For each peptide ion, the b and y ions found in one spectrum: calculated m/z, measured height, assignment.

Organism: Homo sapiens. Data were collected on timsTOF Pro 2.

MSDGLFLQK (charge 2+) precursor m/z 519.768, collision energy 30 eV
275.171=5922 = y2+
334.107=5434 = b3+
388.255=7475 = y3+
391.128=1068 = b4+
504.212=1068 = b5+
535.324=6118 = y4+
648.408=5825 = y5+
705.429=9999 = y6+
820.456=5341 = y7+
907.488=6699 = y8+

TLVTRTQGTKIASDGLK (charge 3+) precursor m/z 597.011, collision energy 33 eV
519.277=5283 = y5+
543.817=6791 = b10++
590.314=9999 = y6+
703.398=4716 = y7+
787.947=4716 = y15++
800.462=8114 = b7+
844.489=2641 = y16++
857.484=7167 = b8+
958.532=1887 = b9+

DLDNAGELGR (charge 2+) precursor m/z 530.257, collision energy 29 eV
229.118=3806 = b2+
344.145=3452 = b3+
345.224=2566 = y3+
474.267=3452 = y4+
531.289=9999 = y5+
602.326=3540 = y6+
716.369=1150 = y7+
831.396=3806 = y8+

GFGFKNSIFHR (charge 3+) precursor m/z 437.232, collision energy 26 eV
312.178=3037 = y2+
451.254=9364 = y7++
459.246=9999 = y3+
553.299=3672 = y9++
572.330=8100 = y4+
651.325=6835 = b6+
659.362=4682 = y5+
738.357=1393 = b7+
773.405=6962 = y6+
901.500=2785 = y7+

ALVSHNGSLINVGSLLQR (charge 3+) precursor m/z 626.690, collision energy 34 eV
416.262=9057 = y3+
616.378=4340 = y5+
622.331=6791 = b6+
673.399=6791 = y6+
879.468=9999 = b9+
886.510=2264 = y8+

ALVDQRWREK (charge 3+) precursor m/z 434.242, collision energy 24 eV
432.257=806 = y3+
435.235=1867 = b7++
451.751=7070 = y6++
509.265=4687 = y7++
558.799=9999 = y8++
615.341=3259 = y9++
618.336=1318 = y4+
902.495=1208 = y6+

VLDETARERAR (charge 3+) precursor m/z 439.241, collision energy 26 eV
213.160=2380 = b2+
246.156=1376 = y2+
266.154=635 = y4++
328.187=1693 = b3+
379.723=3281 = y6++
402.257=2539 = y3+
430.246=3122 = y7++
457.229=582 = b4+
457.733=1217 = b8++
494.768=8940 = y8++
531.300=2539 = y4+
552.281=8305 = y9++
558.277=529 = b5+
608.823=9999 = y10++

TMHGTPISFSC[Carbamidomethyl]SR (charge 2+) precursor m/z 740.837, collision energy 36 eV
233.095=2470 = b2+
370.154=7294 = b3+
422.182=2942 = y3+
427.176=2824 = b4+
509.214=2470 = y4+
528.224=9999 = b5+
743.314=2588 = y6+
953.451=5766 = y8+
1054.499=3647 = y9+
1059.493=1529 = b10+
1111.520=3999 = y10+
1248.579=1177 = y11+

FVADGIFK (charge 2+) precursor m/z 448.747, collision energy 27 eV
247.144=2798 = b2+
294.181=9999 = y2+
318.181=1817 = b3+
407.265=3706 = y3+
433.208=5102 = b4+
464.287=5595 = y4+
490.230=1748 = b5+
579.314=6713 = y5+
650.351=9438 = y6+
749.419=6083 = y7+